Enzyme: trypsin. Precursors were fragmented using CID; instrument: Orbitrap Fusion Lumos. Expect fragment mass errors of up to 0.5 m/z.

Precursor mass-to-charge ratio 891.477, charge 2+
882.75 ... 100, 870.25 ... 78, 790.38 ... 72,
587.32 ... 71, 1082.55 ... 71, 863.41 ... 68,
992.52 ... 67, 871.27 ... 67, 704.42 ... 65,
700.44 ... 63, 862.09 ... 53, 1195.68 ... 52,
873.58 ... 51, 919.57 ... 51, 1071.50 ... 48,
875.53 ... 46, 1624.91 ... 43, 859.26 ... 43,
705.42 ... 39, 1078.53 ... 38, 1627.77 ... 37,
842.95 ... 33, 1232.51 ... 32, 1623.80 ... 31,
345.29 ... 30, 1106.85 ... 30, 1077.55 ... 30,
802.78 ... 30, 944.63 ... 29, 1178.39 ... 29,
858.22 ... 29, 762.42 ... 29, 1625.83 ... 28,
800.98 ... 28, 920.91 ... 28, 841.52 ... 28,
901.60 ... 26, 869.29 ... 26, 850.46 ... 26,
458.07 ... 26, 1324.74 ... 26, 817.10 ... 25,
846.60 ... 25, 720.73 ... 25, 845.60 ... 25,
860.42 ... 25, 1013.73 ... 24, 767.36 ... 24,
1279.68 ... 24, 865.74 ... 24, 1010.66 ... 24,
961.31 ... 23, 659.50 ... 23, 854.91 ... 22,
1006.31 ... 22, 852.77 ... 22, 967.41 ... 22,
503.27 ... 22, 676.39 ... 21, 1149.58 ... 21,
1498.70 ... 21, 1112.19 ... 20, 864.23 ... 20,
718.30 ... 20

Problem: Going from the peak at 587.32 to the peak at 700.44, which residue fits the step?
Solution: The difference is 113.12, which corresponds to leucine or isoleucine (L/I), residue mass 113.08.

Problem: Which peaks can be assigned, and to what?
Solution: 676.39 -> y3, 790.38 -> y4, 919.57 -> y5, 1082.55 -> y6, 1195.68 -> y7, 1324.74 -> y8, 345.29 -> b1, 587.32 -> b3, 700.44 -> b4, 863.41 -> b5, 992.52 -> b6, 882.75 -> prec-18^2, 864.23 -> b5 M+1

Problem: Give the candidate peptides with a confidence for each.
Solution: (+229.16)-DLELYENWNK(+229.16) - 99%